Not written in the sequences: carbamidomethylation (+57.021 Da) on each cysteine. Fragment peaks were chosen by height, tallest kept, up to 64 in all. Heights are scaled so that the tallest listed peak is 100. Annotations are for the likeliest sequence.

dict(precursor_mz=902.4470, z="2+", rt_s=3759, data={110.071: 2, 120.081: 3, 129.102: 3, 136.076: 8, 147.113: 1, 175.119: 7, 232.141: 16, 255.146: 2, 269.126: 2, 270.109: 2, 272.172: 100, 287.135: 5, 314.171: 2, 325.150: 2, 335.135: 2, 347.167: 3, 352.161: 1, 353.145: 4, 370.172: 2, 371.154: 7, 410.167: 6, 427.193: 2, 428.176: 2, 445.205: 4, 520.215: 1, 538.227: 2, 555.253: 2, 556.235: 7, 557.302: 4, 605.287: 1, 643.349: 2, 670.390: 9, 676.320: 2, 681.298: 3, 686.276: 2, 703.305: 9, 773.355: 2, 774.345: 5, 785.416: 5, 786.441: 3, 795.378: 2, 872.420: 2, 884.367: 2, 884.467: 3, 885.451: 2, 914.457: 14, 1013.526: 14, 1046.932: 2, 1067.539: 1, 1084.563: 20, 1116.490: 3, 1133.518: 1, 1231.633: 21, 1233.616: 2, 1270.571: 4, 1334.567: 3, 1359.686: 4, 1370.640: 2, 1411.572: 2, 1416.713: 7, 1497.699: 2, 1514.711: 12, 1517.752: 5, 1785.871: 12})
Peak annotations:
175.119: y1
272.172: y2
557.302: y5
670.390: y6
785.416: y7
914.457: y8
1013.526: y9
1084.563: y10
1231.633: y11
1359.686: y12
1416.713: y13
1517.752: y14
287.135: b3
445.205: b5
255.146: y2-NH3
1067.539: y10-NH3
269.126: b3-H2O
270.109: b3-NH3
370.172: b4-H2O
371.154: b4-NH3
427.193: b5-H2O
428.176: b5-NH3
555.253: b6-H2O
556.235: b6-NH3
703.305: b7-NH3
773.355: b8-H2O
774.345: b8-NH3
872.420: b9-H2O
1116.490: b11-H2O
1514.711: b15-H2O
120.081: immonium F
Peptide: QGTTGQFAVEDLGIDPR 0.99
Elemental formula: C77H122N22O28
Theoretical neutral mass: 1802.8799 Da
Explained intensity: 73%
Termini: one end was not made by the enzyme

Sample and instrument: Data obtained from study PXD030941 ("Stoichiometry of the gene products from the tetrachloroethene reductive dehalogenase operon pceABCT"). The proteins underwent trypsin digestion. The peptides were measured on Orbitrap Exploris 480.